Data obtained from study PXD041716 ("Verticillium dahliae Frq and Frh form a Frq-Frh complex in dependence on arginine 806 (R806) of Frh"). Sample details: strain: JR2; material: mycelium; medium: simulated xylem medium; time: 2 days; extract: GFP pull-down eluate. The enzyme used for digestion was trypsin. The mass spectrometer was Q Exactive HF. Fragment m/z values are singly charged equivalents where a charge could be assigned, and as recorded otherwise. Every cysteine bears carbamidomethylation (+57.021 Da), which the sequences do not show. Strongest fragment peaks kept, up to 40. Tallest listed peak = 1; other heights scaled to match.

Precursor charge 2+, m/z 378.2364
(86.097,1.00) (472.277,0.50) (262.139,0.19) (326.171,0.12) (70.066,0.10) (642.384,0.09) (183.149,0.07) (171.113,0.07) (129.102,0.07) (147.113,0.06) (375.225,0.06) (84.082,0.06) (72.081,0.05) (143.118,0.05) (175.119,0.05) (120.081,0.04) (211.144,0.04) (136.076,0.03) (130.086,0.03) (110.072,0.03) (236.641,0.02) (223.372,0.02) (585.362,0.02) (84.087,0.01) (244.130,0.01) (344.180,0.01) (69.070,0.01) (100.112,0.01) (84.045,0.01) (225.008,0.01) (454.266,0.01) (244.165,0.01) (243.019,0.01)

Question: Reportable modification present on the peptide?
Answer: No, none.

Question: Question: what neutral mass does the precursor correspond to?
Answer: Take the m/z, subtract 1.00728, multiply what remains by 2, and you get 754.458 Da.

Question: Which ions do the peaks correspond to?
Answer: 147.113 [y1 +K] | 262.139 [y2 +D] | 375.225 [y3 +L] | 472.277 [y4 +P] | 236.641 [y4²⁺] | 585.362 [y5 +I] | 642.384 [y6 +G] | 171.113 [b2 +LG] | 129.102 [y1-H2O] | 130.086 [y1-NH3] | 244.130 [y2-H2O] | 454.266 [y4-H2O] | 143.118 [a2] | 183.149 [int IP-CO] | 211.144 [int IP] | 326.171 [int PLD] | 70.066 [imm P] | 84.082 [imm K-NH3] | 86.097 [imm L/I]

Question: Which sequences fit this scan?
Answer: LGIPLDK
ID confidence: almost certain
Other contenders: none